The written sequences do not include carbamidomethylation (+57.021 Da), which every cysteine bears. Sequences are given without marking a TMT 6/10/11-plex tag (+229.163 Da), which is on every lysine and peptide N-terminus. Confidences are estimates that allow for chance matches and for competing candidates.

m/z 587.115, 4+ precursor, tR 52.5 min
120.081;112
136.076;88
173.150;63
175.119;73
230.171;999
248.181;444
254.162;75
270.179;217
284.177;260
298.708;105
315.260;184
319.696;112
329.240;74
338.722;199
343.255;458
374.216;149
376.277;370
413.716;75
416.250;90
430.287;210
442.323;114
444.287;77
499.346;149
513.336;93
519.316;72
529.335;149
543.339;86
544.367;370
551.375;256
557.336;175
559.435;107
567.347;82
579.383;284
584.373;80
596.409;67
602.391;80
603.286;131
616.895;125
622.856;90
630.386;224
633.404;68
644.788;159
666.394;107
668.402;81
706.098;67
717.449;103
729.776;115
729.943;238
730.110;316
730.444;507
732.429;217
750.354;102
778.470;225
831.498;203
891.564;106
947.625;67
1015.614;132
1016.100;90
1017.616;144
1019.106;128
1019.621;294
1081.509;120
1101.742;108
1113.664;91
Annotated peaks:
376.28 → y1
1101.74 → y6
551.38 → y6++
616.90 → y7++
729.94 → y9++
778.47 → y10++
519.32 → y10+++
668.40 → y14+++
343.26 → b1
596.41 → b3
298.71 → b3++
444.29 → b6++
1113.66 → b8
557.34 → b8++
622.86 → b9++
579.38 → b3-NH3
338.72 → b4-NH3++
315.26 → a1
230.17 → cleaved tag
Peptide matches:
1. LPRPPPPEMPASLKK (99%)
Monoisotopic mass: 2344.4273 Da; Explained intensity: 38%; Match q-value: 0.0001; Residues the ladder does not order: P2-R3, P7-E8, P10-K14
Probable co-eluting peptide: LVGMPAK, 2+, precursor 587.38. Ions: b2 442.32, b3 499.35, y3 544.37, b4 630.39, y5 732.43, y6 831.50

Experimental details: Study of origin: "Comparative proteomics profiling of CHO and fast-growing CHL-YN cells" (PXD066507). organism=Cricetulus griseus. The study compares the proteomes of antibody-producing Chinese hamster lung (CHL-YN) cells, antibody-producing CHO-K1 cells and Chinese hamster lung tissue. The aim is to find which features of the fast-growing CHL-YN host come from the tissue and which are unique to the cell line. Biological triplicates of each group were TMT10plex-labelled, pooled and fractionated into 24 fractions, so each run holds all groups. Experimental condition: tmt channels: CHO-K1-IgG cells, CHL-YN-IgG cells, lung tissue (triplicates); fraction: 24. Digestion was done with trypsin. Fragmentation: HCD; instrument: Orbitrap Fusion Lumos.